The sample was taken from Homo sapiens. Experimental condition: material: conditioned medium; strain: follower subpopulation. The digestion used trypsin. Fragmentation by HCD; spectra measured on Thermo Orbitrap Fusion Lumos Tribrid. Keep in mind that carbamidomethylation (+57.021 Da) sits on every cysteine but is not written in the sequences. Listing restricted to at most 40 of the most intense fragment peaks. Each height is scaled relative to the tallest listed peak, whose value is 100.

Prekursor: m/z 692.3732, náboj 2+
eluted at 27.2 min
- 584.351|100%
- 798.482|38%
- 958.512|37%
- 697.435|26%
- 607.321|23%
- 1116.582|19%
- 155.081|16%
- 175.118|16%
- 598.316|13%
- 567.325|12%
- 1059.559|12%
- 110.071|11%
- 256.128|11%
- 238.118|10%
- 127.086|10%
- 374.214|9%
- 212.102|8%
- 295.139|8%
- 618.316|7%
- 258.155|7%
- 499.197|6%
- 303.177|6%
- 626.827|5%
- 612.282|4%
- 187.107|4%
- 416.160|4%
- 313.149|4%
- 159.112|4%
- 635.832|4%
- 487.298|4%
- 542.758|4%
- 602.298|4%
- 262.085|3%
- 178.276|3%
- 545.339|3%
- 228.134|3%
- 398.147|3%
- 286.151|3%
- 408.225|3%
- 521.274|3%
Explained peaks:
m/z 175.12: y1 +R
m/z 303.18: y2 +Q
m/z 374.21: y3 +A
m/z 487.30: y4 +L
m/z 584.35: y5 +P
m/z 697.44: y6 +L
m/z 798.48: y7 +T
m/z 958.51: y8 +C
m/z 1059.56: y9 +T
m/z 1116.58: y10 +G
m/z 607.32: y11++ +P
m/z 635.83: y12++ +G
m/z 286.15: y2-NH3
m/z 567.33: y5-NH3
m/z 521.27: y9-H2O++
m/z 598.32: y11-H2O++
m/z 626.83: y12-H2O++
m/z 408.23: b5-H2O
m/z 127.09: internal GP-CO
m/z 155.08: internal GP
m/z 212.10: internal GPG
m/z 238.12: internal PGT-H2O
m/z 256.13: internal PGT
m/z 262.09: internal TC
m/z 313.15: internal GPGT
m/z 416.16: internal PGTC
Assignment: LGPGTCTLPLAQR, very high
Modified residues: only the fixed ones | Formula: C59H102N18O18S | Theoretical neutral mass: 1382.7340 Da | Error: -1.6 ppm | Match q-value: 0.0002 | Taxon: Homo sapiens | Peptide ends: one end was not made by the enzyme | Order taken from the database: none